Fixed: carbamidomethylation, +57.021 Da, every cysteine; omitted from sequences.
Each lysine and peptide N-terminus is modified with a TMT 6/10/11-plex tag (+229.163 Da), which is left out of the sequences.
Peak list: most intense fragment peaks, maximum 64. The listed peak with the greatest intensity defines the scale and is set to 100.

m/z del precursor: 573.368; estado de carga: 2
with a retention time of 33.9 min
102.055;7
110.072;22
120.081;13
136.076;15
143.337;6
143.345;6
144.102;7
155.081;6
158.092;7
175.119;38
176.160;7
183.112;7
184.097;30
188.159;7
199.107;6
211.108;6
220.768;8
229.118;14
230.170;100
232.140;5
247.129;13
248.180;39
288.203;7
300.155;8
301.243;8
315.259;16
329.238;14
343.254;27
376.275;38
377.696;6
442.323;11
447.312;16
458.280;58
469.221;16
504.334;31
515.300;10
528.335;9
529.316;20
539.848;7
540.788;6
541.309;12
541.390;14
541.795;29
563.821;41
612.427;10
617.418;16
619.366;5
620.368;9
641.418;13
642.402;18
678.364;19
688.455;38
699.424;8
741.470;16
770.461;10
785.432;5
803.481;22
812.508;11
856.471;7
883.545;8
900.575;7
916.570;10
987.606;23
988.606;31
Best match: LN(+0.98)ALGAK
How sure: confident
Next best: nothing close
Modifications: deamidation on N2
Elemental formula: C46[13C]8H94N10[15N]2O14
Intensity explained: 40%
Backbone bonds with an ion: 6 of 6
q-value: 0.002
Protein: UDP-N-acetylglucosamine 1-carboxyvinyltransferase (murA, A0ABX6NIE7)
Position in protein: 408-414
Neutral mass: 1144.721 Da
Stretches of unproven order: none
Fragment annotation: 376.275 = y1 +K, 447.312 = y2 +A, 504.334 = y3 +G, 617.418 = y4 +L, 688.455 = y5 +A, 803.481 = y6 +N(+0.98), 343.254 = b1 +L, 458.280 = b2 +N(+0.98), 529.316 = b3 +A, 642.402 = b4 +L, 699.424 = b5 +G, 770.461 = b6 +A, 315.259 = a1, 300.155 = int N(+0.98)AL, 230.170 = whole tag

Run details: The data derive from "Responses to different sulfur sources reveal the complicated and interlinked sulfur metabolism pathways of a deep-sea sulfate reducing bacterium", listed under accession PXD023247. Organism of origin: Oceanidesulfovibrio marinus. Enzymatic digestion was performed using trypsin. Mass spectrometer: Q Exactive Plus. Fragmentation method: HCD.